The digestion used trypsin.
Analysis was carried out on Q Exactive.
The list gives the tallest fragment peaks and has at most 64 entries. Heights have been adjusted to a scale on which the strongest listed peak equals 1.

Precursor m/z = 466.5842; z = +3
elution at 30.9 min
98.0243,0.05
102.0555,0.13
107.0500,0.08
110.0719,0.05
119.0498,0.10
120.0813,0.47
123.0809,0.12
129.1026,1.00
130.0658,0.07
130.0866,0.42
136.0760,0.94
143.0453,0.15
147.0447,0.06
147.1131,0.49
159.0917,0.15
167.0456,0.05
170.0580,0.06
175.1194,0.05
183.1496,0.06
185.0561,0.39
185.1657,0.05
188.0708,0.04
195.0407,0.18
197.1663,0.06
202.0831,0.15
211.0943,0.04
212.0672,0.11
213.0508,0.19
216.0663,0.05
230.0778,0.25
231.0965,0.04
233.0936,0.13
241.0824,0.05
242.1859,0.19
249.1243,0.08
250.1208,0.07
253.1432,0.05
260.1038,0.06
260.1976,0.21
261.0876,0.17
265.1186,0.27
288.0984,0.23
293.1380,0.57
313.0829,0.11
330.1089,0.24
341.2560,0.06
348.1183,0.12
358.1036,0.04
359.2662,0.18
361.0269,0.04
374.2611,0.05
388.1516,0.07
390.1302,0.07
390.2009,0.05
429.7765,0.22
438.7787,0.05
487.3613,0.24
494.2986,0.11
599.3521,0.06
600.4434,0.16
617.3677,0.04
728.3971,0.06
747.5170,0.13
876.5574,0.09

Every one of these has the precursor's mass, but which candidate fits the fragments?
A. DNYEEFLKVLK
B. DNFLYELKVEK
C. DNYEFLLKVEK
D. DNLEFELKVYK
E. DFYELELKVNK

Selected: A, DNYEEFLKVLK. Matching b and y ions: 10 for A, 2 for B, 4 for C, 2 for D and 1 for E.

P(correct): 0.99
Assignments:
* 129.1026 = y1-18
* 136.0760 = immonium Y
* 147.1131 = y1
* 120.0813 = immonium F
* 130.0866 = y1-17
* 230.0778 = b2
* 487.3613 = y4
* 429.7765 = y7-18^2
* 260.1976 = y2
* 242.1859 = y2-18
* 213.0508 = b2-17
* 359.2662 = y3
* 600.4434 = y5
* 202.0831 = a2
* 102.0555 = immonium E
* 747.5170 = y6
* 212.0672 = b2-18
* 494.2986 = y8-18^2
* 876.5574 = y7
* 341.2560 = y3-18
* 438.7787 = y7^2
* 390.2009 = int(EFL)
* 374.2611 = y6^2